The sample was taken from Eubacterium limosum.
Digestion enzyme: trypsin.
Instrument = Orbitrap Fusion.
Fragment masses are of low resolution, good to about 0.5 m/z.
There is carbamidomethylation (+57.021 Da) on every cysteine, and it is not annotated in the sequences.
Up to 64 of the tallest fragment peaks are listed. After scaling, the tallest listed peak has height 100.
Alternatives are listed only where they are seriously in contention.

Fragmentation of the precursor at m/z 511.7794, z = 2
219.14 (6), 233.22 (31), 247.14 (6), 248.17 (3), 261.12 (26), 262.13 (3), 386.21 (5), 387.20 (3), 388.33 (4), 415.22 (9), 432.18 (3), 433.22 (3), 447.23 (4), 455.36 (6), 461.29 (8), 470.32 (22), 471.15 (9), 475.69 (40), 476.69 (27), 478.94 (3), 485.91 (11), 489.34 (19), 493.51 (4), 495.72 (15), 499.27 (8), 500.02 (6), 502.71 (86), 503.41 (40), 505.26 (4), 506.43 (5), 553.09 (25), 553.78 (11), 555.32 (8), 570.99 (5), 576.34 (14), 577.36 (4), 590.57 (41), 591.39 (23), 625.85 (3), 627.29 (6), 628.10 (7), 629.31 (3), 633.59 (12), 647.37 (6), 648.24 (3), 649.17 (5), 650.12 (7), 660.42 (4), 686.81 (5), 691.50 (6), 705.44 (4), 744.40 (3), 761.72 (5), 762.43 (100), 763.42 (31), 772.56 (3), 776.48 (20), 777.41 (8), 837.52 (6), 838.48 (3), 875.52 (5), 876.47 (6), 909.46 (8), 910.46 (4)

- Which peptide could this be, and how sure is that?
  LFGETVQTK (very high)

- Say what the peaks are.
  576.34: y5, 705.44: y6, 762.43: y7, 909.46: y8, 261.12: b2, 447.23: b4, 647.37: b6, 876.47: b8, 744.40: y7-H2O, 233.22: a2, 502.71: parent-H2O^2, 577.36: y5 isotope, 763.42: y7 isotope, 910.46: y8 isotope

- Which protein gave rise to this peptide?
  Phenylalanine--tRNA ligase alpha subunit (pheS, A0AAC9W4K5), residues 236 to 244.

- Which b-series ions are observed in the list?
  b2, b4, b6 and b8.

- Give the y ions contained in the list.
  y5, y6, y7 and y8.

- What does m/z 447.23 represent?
  The peak at m/z 447.23 is b4: the first 4 residues (LFGE), charge 1+.